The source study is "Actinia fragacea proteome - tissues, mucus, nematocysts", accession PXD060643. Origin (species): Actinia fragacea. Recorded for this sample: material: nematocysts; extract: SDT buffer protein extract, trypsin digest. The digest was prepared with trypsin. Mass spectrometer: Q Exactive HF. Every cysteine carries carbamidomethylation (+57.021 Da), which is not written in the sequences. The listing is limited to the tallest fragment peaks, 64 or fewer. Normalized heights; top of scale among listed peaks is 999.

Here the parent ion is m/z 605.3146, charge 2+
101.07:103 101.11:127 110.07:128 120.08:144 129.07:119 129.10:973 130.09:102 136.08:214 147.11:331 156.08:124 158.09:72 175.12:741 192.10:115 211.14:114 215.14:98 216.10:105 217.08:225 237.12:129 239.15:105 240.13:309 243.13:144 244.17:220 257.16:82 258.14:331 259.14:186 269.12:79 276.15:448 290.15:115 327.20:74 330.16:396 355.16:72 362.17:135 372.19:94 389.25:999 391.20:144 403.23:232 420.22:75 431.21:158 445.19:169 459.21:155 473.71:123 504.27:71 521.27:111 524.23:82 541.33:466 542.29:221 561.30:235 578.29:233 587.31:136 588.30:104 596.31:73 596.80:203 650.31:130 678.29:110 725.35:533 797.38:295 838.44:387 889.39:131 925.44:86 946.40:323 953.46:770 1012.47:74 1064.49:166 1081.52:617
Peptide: KQDIFSQTSR
Certainty: firm
Formula: C51H84N16O18 | Theoretical neutral mass: 1208.6149 Da | Intensity explained: 34% | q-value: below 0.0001 | Neutral mass: 1208.615 Da | Order not fixed by the main ion series: S6-S9
Labelled peaks:
- 101.07: Q immonium
- 101.11: a1
- 120.08: F immonium
- 158.09: y1-NH3
- 175.12: y1
- 239.15: b2-H2O
- 240.13: b2-NH3
- 257.16: b2
- 355.16: b3-NH3
- 372.19: b3
- 578.29: y5
- 596.31: p-H2O++
- 596.80: p-NH3++
- 725.35: y6
- 838.44: y7
- 953.46: y8
- 1064.49: y9-NH3
- 1081.52: y9